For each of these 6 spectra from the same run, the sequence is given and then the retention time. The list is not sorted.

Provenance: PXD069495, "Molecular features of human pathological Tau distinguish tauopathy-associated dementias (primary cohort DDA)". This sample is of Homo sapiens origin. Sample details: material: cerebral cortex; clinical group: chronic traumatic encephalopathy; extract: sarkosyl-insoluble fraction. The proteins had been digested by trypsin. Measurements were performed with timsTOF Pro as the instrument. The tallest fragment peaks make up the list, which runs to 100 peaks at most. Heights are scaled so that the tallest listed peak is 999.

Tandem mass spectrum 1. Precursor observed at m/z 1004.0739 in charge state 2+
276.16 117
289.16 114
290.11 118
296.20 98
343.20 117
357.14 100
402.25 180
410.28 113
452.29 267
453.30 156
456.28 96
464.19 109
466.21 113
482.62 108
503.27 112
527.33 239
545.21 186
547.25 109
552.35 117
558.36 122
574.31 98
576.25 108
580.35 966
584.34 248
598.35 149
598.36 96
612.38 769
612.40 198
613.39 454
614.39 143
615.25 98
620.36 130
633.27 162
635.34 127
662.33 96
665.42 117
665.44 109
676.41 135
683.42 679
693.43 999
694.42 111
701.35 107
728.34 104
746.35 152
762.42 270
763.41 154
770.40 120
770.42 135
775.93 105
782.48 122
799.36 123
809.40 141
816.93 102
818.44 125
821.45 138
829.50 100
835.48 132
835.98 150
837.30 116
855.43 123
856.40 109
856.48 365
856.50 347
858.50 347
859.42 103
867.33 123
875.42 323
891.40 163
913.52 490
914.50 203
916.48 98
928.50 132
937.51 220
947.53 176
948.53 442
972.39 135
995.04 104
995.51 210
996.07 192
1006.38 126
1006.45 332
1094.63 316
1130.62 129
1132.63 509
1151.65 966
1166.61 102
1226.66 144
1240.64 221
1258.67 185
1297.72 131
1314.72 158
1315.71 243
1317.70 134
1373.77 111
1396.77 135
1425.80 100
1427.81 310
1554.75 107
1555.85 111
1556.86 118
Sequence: LPQIQLYGPTNVAPIINR
Match probability: 99%
What each peak is:
- y(2), 289.16
- y(3), 402.25
- b(4), 452.29
- a(5), 552.35
- b(5), 580.35
- y(5), 612.38
- b(6)-NH3, 676.41
- y(6), 683.42
- b(6), 693.43
- y(7), 782.48
- b(7), 856.50
- b(8), 913.52
- y(17)^2, 947.53
- y(10), 1094.63
- y(11), 1151.65
- y(12), 1314.72
- y(12)+i, 1315.71
- y(13), 1427.81
- y(14), 1555.85
- y(14)+i, 1556.86
Eluted at 84.0 min

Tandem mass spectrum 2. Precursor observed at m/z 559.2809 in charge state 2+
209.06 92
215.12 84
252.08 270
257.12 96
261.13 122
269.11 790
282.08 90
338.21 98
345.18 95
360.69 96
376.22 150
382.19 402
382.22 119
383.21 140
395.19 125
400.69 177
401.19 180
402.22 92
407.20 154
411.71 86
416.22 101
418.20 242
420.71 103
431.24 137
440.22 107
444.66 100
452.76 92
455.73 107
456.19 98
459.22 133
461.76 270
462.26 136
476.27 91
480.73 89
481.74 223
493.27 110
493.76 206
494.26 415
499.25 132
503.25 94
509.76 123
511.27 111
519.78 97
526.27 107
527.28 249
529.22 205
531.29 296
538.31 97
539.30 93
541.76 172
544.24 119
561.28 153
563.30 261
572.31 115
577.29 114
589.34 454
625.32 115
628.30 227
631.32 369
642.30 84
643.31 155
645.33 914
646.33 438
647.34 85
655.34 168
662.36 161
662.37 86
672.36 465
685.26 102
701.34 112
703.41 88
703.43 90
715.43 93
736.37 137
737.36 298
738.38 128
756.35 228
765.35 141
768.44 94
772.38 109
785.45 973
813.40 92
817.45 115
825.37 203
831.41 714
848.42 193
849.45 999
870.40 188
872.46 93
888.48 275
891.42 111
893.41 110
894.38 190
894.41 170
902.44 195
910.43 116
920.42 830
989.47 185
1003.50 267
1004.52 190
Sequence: MHLM(ox)INNTK
Match probability: 99%
What each peak is:
- b(2), 269.11
- y(3)-NH3, 345.18
- b(3), 382.19
- y(7)-H2O^2, 416.22
- y(4)-NH3, 459.22
- y(8)^2, 493.76
- b(4), 529.22
- y(5)-NH3, 572.31
- y(5), 589.34
- y(6), 736.37
- b(6), 756.35
- y(7)-CH4SO, 785.45
- y(7), 849.45
- b(7), 870.40
Eluted at 33.3 min

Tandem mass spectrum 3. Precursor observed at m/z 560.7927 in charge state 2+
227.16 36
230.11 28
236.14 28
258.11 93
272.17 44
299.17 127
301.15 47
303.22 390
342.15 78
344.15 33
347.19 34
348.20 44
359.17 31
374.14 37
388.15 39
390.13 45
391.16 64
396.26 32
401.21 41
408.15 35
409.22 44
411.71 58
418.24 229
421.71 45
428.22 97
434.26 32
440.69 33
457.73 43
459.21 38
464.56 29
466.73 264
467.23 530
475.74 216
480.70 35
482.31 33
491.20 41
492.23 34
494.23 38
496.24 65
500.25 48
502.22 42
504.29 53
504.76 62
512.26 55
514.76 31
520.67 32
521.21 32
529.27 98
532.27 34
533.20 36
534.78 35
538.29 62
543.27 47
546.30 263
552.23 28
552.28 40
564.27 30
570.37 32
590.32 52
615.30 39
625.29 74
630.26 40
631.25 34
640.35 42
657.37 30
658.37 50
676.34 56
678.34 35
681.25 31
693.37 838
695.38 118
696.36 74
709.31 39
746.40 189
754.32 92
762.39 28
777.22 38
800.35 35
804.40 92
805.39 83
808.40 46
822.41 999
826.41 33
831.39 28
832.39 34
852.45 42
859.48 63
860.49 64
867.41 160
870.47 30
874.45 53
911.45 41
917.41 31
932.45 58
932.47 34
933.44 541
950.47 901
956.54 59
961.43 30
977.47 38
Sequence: GIQEFQDKR
Match probability: 99%
What each peak is:
- int. QE, 258.11
- b(3), 299.17
- y(2), 303.22
- y(5)^2, 347.19
- int. FQD, 391.16
- y(3)-NH3, 401.21
- y(6)^2, 411.71
- y(3), 418.24
- b(4), 428.22
- y(7)-H2O^2, 466.73
- y(7)-NH3^2, 467.23
- y(7)^2, 475.74
- y(4)-NH3, 529.27
- y(4), 546.30
- precursor-NH3^2, 552.28
- y(5)-NH3, 676.34
- y(5), 693.37
- y(6)-H2O, 804.40
- y(6)-NH3, 805.39
- y(6), 822.41
- y(7)-H2O, 932.45
- y(7)-NH3, 933.44
- y(7), 950.47
Eluted at 33.2 min

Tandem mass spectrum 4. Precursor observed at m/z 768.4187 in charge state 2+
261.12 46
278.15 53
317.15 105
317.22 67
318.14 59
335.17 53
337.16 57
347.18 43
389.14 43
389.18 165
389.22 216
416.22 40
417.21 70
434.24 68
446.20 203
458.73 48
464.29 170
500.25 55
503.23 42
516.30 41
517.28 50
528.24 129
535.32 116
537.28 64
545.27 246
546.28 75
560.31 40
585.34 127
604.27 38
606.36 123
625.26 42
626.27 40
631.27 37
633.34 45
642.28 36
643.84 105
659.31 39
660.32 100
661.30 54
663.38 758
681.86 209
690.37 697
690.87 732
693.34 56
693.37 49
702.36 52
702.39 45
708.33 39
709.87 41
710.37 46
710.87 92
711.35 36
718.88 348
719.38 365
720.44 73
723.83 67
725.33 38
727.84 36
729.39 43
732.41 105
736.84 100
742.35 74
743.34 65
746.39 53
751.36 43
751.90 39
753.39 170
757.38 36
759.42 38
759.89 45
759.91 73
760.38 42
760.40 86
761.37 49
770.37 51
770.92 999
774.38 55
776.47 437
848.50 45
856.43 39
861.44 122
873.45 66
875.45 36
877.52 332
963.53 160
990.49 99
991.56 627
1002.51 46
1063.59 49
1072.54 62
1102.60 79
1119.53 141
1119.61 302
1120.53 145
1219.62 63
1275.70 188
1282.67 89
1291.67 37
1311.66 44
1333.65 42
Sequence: VGPYQNTIGAAFVAK
Match probability: 99%
What each peak is:
- y(3), 317.22
- int. GPY, 318.14
- int. PYQ, 389.18
- b(4), 417.21
- int. GPYQ, 446.20
- y(4), 464.29
- a(5), 517.28
- b(5)-NH3, 528.24
- y(5), 535.32
- b(5), 545.27
- y(11)^2, 560.31
- y(6), 606.36
- y(12)-NH3^2, 633.34
- b(6)-NH3, 642.28
- b(6), 659.31
- y(7), 663.38
- y(13)-NH3^2, 681.86
- y(13)^2, 690.37
- y(13)^2+i, 690.87
- y(14)-H2O^2, 709.87
- y(14)-NH3^2, 710.37
- y(14)^2, 718.88
- y(14)^2+i, 719.38
- b(7)-H2O, 742.35
- b(7)-NH3, 743.34
- precursor-H2O^2, 759.42
- precursor-NH3^2, 759.89
- b(7), 760.38
- y(8), 776.47
- b(8)-NH3, 856.43
- b(8), 873.45
- y(9), 877.52
- y(10), 991.56
- b(11), 1072.54
- y(11)-NH3, 1102.60
- y(11), 1119.61
- b(12), 1219.62
- y(12), 1282.67
Eluted at 59.0 min

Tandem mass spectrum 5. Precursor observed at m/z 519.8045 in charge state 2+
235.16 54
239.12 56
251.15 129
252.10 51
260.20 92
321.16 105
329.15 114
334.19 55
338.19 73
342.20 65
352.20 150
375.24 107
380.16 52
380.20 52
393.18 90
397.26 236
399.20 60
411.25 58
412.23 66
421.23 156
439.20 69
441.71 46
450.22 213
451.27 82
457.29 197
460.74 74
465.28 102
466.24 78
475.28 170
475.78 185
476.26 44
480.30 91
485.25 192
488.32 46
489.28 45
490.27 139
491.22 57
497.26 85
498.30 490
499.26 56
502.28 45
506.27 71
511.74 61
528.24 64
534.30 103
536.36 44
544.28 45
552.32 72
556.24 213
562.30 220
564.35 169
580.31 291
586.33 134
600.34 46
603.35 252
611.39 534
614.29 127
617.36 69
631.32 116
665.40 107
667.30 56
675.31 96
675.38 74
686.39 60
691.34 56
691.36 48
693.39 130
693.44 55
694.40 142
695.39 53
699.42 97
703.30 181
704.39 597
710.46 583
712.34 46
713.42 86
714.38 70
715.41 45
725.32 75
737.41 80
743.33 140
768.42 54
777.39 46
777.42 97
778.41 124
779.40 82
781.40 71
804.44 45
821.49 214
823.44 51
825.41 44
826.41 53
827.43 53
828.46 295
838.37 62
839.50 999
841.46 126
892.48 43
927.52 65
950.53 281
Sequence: AQEVLTHLK
Match probability: 99%
What each peak is:
- y(2), 260.20
- b(3), 329.15
- int. LTH-H2O, 334.19
- int. EVL, 342.20
- int. LTH, 352.20
- y(3), 397.26
- y(7)-H2O^2, 411.25
- int. VLTH, 451.27
- int. LTHL, 465.28
- y(8)-H2O^2, 475.28
- y(8)-NH3^2, 475.78
- y(4)-H2O, 480.30
- y(4), 498.30
- y(5), 611.39
- y(6)-NH3, 693.44
- y(6), 710.46
- b(7), 779.40
- y(7)-H2O, 821.49
- y(7), 839.50
- b(8), 892.48
- y(8)-NH3, 950.53
Eluted at 20.4 min

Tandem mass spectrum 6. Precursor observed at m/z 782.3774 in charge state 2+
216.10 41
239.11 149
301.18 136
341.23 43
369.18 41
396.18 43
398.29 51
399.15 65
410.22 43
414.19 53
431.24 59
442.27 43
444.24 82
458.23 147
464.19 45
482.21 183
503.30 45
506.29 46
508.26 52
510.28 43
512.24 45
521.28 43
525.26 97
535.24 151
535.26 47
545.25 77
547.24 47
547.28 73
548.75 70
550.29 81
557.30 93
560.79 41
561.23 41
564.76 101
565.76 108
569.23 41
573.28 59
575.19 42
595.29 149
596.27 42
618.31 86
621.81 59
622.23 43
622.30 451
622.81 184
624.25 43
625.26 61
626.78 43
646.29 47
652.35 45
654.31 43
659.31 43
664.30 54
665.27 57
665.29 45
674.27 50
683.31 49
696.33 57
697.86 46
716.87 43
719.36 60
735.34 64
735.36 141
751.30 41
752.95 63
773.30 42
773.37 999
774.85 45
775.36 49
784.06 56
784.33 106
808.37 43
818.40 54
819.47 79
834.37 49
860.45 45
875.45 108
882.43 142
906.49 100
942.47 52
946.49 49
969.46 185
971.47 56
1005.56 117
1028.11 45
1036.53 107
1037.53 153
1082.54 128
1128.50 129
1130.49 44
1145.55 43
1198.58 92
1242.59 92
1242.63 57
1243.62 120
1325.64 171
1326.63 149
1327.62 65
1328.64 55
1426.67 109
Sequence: HTQDLSFLSSSADR
Match probability: 99%
What each peak is:
- b(2), 239.11
- int. TQDL, 458.23
- b(4)-H2O, 464.19
- b(4), 482.21
- y(5), 535.24
- b(5), 595.29
- y(12)-H2O^2, 654.31
- b(6)-H2O, 664.30
- b(6)-NH3, 665.29
- y(7), 735.36
- precursor-H2O^2, 773.37
- y(8), 882.43
- b(8), 942.47
- y(9), 969.46
- y(10), 1082.54
- y(12), 1325.64
- y(13), 1426.67
Eluted at 42.2 min